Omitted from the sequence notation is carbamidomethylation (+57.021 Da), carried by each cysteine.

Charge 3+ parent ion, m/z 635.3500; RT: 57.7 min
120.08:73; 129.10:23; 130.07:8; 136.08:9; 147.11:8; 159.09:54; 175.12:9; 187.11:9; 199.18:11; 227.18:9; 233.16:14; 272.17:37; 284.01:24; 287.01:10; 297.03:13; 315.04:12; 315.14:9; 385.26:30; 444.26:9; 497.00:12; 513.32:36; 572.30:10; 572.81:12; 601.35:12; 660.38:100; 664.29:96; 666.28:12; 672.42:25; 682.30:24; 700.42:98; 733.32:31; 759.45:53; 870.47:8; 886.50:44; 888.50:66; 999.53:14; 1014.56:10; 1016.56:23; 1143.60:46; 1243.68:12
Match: (ac)-RGLFSVWQEVFQLPR
Confidence in the match: high
Modified residues: acetylation on the N-terminus
Error: +9.3 ppm
Taxon: Homo sapiens
Order taken from the database: R1-W7
Interpreted peaks: 175.12 y1, 272.17 y2, 385.26 y3, 513.32 y4, 660.38 y5, 759.45 y6, 888.50 y7, 1016.56 y8, 999.53 y8-NH3, 870.47 b7-H2O, 187.11 int. SV, 315.14 int. WQ, 120.08 F immonium, 159.09 W immonium

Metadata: Source species: Homo sapiens. Peptides were generated by digestion with trypsin. Note that fragmentation was by HCD.